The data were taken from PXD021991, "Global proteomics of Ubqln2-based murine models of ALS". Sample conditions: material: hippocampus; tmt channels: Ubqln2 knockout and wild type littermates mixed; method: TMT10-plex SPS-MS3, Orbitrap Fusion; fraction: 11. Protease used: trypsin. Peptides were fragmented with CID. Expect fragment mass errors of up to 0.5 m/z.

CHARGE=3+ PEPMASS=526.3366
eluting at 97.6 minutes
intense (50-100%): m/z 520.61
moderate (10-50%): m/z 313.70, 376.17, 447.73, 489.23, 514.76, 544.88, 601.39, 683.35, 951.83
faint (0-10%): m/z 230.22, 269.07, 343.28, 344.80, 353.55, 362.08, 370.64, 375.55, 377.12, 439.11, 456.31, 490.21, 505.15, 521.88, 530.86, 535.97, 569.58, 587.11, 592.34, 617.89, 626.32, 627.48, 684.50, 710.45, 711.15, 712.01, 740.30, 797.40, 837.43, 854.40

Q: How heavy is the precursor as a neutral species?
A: Using (m/z − 1.00728) × 3, the mass is 1575.988 Da.

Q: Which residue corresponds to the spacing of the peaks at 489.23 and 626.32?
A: The gap comes to 137.09. The residue that fits is histidine (H), residue mass 137.06.

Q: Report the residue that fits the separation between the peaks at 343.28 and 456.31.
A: For a gap of 113.03, the match is leucine or isoleucine (L/I), with residue mass 113.08.

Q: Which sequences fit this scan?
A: [TMT6plex]-ILINPGNHLK[TMT6plex], probability 0.99

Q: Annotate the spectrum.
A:
376.17 y1
489.23 y2
626.32 y3
313.70 y3(2+)
740.30 y4
370.64 y4(2+)
797.40 y5
447.73 y6(2+)
617.89 y9(2+)
343.28 b1
456.31 b2
683.35 b4
837.43 b6
544.88 b8(2+)
601.39 b9(2+)
592.34 b9-H2O(2+)
520.61 prec-H2O(3+)
377.12 y1 isotope
490.21 y2 isotope
627.48 y3 isotope
684.50 b4 isotope

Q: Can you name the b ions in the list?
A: b1, b2, b4, b6, b8 and b9.

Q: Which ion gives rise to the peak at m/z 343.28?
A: m/z 343.28 represents b1, namely the first residue (I), charge 1+.

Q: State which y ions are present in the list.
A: y1, y2, y3, y4, y5, y6 and y9.